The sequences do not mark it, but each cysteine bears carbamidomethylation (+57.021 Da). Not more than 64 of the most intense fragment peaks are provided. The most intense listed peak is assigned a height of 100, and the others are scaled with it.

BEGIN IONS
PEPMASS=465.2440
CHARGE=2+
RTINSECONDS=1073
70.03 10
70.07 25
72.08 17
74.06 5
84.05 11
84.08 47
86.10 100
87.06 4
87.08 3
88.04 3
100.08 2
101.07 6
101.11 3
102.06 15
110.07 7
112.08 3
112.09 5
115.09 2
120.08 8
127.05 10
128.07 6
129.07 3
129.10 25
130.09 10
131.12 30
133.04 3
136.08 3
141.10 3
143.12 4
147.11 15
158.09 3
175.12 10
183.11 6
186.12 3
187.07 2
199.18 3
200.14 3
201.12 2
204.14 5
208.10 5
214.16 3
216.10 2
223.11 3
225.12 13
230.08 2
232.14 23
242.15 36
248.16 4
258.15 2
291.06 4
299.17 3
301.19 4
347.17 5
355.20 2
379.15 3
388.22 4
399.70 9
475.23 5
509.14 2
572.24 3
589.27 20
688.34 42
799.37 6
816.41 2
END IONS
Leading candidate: LQVNQDGR
Match confidence: firm, 99%
Alternatives: none in contention
PTMs: none
Monoisotopic mass: 928.4726 Da
Precursor mass error: +0.9 ppm
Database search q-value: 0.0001
Source protein: 1-phosphatidylinositol 4,5-bisphosphate phosphodiesterase beta-3 (PLCB3, Q01970)
Neutral mass: 928.473 Da
Order not fixed by the main ion series: L1-Q2
Identified fragments: 72.08 -> imm. V; 84.05 -> imm. Q-NH3; 86.10 -> imm. L/I; 87.06 -> imm. N; 88.04 -> imm. D; 101.07 -> imm. Q; 112.09 -> imm. R-NH3; 158.09 -> y1-NH3; 175.12 -> y1; 214.16 -> a2; 225.12 -> b2-NH3; 232.14 -> y2; 242.15 -> b2; 347.17 -> y3; 399.70 -> y7-H2O++; 475.23 -> y4; 572.24 -> y5-NH3; 589.27 -> y5; 688.34 -> y6; 799.37 -> y7-NH3

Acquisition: Organism: Homo sapiens. The study maps proteins released by human myeloid cells undergoing TNF-induced apoptosis or necroptosis using label-free proteomics in time-course experiments. These runs are total proteomes of cells treated with vehicle, a caspase inhibitor, or TNF plus a SMAC mimetic for 1 to 7 hours. Digestion: trypsin. Fragmentation was carried out by HCD.